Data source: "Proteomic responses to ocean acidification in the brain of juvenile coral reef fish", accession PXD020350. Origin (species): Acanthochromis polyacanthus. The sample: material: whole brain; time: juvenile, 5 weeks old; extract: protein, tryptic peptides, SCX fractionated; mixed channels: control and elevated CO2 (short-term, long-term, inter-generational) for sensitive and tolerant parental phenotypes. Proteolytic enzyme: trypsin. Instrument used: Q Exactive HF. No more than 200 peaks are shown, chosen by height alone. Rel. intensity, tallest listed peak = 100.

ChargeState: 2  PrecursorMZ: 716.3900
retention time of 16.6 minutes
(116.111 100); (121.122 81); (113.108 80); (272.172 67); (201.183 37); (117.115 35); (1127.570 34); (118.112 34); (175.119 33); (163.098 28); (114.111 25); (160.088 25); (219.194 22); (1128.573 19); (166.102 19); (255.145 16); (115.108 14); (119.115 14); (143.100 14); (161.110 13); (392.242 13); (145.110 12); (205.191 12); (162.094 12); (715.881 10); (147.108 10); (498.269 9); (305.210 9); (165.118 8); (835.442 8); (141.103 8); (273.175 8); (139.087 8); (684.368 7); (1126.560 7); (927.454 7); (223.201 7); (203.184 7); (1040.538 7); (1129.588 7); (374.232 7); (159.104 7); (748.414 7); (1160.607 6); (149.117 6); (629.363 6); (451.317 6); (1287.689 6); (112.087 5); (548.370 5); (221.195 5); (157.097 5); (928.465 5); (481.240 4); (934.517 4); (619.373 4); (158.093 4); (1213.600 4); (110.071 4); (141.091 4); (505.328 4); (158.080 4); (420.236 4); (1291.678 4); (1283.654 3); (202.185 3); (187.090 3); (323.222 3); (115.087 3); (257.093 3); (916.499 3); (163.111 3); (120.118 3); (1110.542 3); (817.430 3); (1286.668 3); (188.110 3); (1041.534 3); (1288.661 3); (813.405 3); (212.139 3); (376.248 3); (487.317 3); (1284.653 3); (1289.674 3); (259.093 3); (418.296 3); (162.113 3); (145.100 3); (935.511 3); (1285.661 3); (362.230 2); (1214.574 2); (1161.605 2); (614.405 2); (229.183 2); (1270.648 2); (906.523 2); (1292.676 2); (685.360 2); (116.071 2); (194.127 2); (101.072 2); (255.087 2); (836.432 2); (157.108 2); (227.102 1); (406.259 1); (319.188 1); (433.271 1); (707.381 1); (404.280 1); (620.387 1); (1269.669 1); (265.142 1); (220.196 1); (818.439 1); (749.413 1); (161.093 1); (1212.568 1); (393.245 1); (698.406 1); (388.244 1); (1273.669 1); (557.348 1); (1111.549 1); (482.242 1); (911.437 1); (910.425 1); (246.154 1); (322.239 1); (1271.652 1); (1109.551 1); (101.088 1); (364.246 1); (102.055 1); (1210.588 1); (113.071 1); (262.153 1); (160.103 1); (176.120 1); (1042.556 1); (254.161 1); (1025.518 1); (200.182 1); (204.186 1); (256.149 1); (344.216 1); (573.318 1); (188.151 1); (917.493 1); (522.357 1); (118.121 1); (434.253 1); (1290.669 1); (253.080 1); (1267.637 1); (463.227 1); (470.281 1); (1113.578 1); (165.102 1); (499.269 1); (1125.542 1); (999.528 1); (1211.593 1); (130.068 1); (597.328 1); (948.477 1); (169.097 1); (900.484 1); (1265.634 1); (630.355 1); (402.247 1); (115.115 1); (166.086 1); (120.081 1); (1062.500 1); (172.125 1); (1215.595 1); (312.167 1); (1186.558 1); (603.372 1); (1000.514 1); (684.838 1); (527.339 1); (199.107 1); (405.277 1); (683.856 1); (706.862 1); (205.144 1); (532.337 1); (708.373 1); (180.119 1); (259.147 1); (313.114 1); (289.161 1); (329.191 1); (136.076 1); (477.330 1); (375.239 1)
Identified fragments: 116.111 [reporter]; 121.122 [reporter]; 113.108 [reporter]; 272.172 [y_2]; 117.115 [reporter]; 118.112 [reporter]; 175.119 [y_1]; 114.111 [reporter]; 255.145 [y_2-NH3]; 115.108 [reporter]; 119.115 [reporter]; 392.242 [b_1]; 498.269 [y_4]; 305.210 [intact tag]; 835.442 [b_5]; 273.175 [y_2 13C]; 684.368 [y_6]; 927.454 [y_8]; 1040.538 [y_9]; 748.414 [b_4]; 1160.607 [b_8]; 112.087 [imm R-NH3]; 928.465 [y_8 13C]; 481.240 [y_4-NH3]; 934.517 [b_6]; 619.373 [b_3]; 158.093 [y_1-NH3]; 505.328 [b_2]; 916.499 [b_6-H2O]; 120.118 [reporter]; 817.430 [b_5-H2O]; 1041.534 [y_9 13C]; 813.405 [y_7]; 487.317 [b_2-H2O]; 1161.605 [b_8 13C]; 906.523 [a_6]; 157.108 [y_1-H2O]; 707.381 [precursor-H2O++]; 818.439 [b_5-H2O 13C]; 749.413 [b_4 13C]; 393.245 [b_1 13C]; 482.242 [y_4-NH3 13C]; 910.425 [y_8-NH3]; 364.246 [a_1]; 102.055 [imm E]; 176.120 [y_1 13C]; 254.161 [y_2-H2O]; 256.149 [y_2-NH3 13C]; 118.121 [reporter]; 499.269 [y_4 13C]; 597.328 [y_5]; 115.115 [reporter]; 477.330 [a_2]
Sequences that fit:
* [iTRAQ8plex]-SINESVPEPR, 0.99
PTMs: an iTRAQ 8-plex tag on the N-terminus
Calculated monoisotopic mass: 1430.7672 Da
Precursor mass error: -1.2 ppm
Intensity explained: 54%
Bond coverage: 8 of 9
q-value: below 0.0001
Taxon: Acanthochromis polyacanthus
Measured neutral mass: 1430.765 Da
Order taken from the database: P7-E8